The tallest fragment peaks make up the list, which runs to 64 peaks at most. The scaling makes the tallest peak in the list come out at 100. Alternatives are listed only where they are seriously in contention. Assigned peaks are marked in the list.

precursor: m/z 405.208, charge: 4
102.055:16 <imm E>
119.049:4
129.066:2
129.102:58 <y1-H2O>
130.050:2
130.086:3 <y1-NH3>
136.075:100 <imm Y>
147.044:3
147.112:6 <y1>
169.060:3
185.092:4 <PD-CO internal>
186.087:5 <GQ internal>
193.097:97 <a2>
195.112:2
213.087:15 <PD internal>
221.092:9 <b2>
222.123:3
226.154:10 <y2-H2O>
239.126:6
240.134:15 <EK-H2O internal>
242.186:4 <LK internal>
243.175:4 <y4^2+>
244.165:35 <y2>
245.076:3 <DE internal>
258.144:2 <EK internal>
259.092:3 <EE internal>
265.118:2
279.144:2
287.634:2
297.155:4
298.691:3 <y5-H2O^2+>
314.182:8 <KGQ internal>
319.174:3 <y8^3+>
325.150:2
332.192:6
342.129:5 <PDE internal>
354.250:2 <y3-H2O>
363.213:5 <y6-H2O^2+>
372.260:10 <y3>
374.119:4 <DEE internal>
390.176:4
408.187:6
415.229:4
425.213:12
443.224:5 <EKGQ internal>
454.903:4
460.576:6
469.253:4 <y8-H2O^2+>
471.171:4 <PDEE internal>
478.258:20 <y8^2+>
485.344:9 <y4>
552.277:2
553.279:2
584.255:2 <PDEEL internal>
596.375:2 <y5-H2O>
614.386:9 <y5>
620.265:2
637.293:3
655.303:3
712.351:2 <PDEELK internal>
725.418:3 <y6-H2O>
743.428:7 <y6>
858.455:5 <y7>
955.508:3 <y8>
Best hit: GYEKGQPDEELKPK
Certainty: near certain
Calculated mass: 1616.8046 Da | Intensity explained: 85% | From protein: Tyrosine--tRNA ligase, cytoplasmic (YARS1, P54577) | Residues: 471-484 | Stretches of unproven order: G1-Y2, E3-Q6

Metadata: Sample: Homo sapiens. The sample: method: strong cation exchange fractionation; extract: strong cation exchange peptide fraction; fraction: SCX fraction 4. Proteins were cut into peptides with trypsin. Fragmentation method: HCD.